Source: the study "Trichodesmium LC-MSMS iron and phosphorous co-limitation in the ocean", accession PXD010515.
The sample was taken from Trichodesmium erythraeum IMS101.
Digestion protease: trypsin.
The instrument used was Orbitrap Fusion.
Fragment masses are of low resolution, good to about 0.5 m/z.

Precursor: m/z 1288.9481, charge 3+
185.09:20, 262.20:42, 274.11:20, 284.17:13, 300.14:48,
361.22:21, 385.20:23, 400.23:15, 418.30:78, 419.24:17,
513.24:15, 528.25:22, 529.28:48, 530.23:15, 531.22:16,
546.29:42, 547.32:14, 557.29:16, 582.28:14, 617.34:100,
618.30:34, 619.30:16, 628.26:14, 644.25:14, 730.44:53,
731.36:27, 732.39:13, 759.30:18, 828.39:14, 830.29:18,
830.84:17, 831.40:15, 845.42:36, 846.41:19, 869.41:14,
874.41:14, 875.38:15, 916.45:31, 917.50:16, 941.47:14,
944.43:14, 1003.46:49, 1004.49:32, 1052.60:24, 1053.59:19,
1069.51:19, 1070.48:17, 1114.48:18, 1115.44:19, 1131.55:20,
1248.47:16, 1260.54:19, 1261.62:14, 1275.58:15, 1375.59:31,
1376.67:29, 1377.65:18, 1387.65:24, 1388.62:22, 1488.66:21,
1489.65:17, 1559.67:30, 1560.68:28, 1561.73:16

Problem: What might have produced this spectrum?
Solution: IADIGYVHAENGFSADSC[+57.0215]SVLVALDEQSADIAQGVDK
Probability: 99%

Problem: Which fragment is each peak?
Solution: b2 = 185.09 | y2 = 262.20 | b3 = 300.14 | y3 = 361.22 | a4 = 385.20 | y4-H2O = 400.23 | y4 = 418.30 | y4 13C = 419.24 | y5-H2O = 528.25 | y5-NH3 = 529.28 | y5-NH3 13C = 530.23 | y5 = 546.29 | y5 13C = 547.32 | y6 = 617.34 | y6 13C = 618.30 | y7 = 730.44 | y7 13C = 731.36 | y8-NH3 = 828.39 | b16++ = 830.84 | y8 = 845.42 | y8 13C = 846.41 | b8 = 869.41 | b17++ = 874.41 | y9 = 916.45 | y9 13C = 917.50 | y10 = 1003.46 | y10 13C = 1004.49 | b10 = 1069.51 | y11-NH3 = 1114.48 | y11 = 1131.55 | y12 = 1260.54 | y12 13C = 1261.62 | y13 = 1375.59 | y13 13C = 1376.67 | b13 = 1387.65 | b13 13C = 1388.62 | y14 = 1488.66 | y14 13C = 1489.65 | y15 = 1559.67 | y15 13C = 1560.68